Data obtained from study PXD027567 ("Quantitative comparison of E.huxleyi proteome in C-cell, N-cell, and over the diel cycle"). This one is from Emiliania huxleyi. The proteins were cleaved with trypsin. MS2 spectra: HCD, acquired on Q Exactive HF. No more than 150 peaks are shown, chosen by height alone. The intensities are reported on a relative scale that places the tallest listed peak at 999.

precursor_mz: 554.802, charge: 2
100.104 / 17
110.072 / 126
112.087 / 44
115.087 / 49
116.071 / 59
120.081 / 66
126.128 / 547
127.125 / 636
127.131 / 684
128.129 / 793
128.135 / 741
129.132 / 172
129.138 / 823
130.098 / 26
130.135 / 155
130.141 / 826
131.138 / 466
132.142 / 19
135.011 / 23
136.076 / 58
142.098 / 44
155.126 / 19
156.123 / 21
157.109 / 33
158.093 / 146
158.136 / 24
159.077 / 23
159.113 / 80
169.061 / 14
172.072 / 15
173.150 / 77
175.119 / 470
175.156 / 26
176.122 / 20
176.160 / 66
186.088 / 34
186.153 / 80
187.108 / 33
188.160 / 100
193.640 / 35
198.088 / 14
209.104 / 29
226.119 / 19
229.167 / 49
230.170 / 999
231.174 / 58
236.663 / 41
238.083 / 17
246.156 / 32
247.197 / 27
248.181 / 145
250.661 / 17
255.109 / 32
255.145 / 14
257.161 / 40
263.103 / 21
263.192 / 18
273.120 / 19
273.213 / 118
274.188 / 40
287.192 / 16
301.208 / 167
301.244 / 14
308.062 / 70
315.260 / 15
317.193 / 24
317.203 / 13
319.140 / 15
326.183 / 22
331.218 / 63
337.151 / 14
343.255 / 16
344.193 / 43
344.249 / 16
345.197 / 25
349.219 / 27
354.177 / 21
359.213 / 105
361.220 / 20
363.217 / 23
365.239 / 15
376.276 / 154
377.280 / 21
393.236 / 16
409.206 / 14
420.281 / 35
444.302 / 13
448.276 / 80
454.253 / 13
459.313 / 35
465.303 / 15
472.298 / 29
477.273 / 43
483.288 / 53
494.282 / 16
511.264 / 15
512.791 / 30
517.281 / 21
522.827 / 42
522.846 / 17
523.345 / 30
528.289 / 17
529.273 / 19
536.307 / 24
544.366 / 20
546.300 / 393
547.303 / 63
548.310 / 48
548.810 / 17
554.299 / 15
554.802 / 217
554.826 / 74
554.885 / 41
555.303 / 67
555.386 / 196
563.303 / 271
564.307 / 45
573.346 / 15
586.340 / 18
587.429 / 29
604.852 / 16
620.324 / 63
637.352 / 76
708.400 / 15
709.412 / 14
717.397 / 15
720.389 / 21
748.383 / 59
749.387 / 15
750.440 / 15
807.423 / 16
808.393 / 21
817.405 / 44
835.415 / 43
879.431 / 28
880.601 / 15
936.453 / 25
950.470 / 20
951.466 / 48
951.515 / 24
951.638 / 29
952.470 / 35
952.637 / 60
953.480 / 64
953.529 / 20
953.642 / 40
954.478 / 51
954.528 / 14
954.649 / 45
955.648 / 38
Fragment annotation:
y1: 175.119
y2: 274.188
y3: 361.220
y5: 546.300
y7: 808.393
b1: 301.208
b2: 448.276
b3: 563.303
b4: 620.324
b5: 748.383
b6: 835.415
y1-H2O: 157.109
y1-NH3: 158.093
y2-NH3: 257.161
y3-NH3: 344.193
y5-H2O: 528.289
y5-NH3: 529.273
b6-H2O: 817.405
a1: 273.213
a2: 420.281
a5: 720.389
a6: 807.423
precursor(2+): 554.802
int. GQS-H2O: 255.109
int. GQS: 273.120
imm(R-NH3): 112.087
imm(F): 120.081
intact tag: 230.170
reporter: 126.128
reporter: 127.125
reporter: 127.131
reporter: 128.129
reporter: 128.135
reporter: 129.132
reporter: 129.138
reporter: 130.135
reporter: 130.141
reporter: 131.138
reporter isotope: 132.142
y1 isotope: 176.122
intact tag isotope: 231.174
y5 isotope: 547.303
precursor(2+) isotope: 555.303
b3 isotope: 564.307
b5 isotope: 749.387
Sequence: [+229.1629]-AFDGQSVR [99%]
Modifications: a TMT 6/10/11-plex tag on the N-terminus; Elemental formula: C45[13C]4H78N13[15N]O15; Cleavages seen: 7 of 7; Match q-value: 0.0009; Protein's organism: Emiliania huxleyi; Neutral mass: 1107.589 Da; Order not shown by the fragments: none